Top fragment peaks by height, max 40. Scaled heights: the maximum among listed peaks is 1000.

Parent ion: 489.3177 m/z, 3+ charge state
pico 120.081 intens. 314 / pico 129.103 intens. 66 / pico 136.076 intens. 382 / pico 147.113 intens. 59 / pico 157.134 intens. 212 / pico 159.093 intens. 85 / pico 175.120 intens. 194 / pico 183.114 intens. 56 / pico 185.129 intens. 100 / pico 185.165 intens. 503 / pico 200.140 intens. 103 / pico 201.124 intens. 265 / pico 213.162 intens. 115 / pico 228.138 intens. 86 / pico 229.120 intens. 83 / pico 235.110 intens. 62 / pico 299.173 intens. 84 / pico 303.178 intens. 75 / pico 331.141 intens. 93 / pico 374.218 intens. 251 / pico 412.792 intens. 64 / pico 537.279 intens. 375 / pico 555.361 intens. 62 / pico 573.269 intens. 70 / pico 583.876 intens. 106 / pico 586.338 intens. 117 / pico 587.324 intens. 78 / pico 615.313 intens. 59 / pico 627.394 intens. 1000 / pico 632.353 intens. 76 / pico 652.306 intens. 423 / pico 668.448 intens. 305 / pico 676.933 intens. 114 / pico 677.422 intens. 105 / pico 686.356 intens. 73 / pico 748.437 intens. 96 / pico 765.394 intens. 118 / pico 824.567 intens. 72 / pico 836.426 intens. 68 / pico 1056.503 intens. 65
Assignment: LVSGWVK[Dimethyl]PIIIGR
How sure: 90%
Mods: dimethylation on K7
Precursor mass error: +9.0 ppm
Matched intensity: 41%
Cleavages seen: 7 of 12
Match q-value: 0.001
Species: Homo sapiens
Observed mass: 1464.931 Da
Order taken from the database: W5-V6, P8-G12
Annotation: 159.093 [Imm-W], 175.120 [y1+], 185.165 [a2+], 213.162 [b2+], 331.141 [int. SGW], 412.792 [y7++], 555.361 [y9++], 583.876 [y10++], 627.394 [y11++], 668.448 [y6+], 676.933 [y12++], 824.567 [y7+]

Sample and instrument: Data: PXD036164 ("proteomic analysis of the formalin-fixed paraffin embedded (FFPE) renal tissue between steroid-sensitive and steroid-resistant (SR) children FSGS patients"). organism=Homo sapiens. Sample conditions: material: kidney biopsy, formalin-fixed paraffin-embedded; clinical group: focal segmental glomerulosclerosis (children). The protease here was trypsin. Peptides were fragmented with HCD and the spectra were recorded on Q Exactive HF.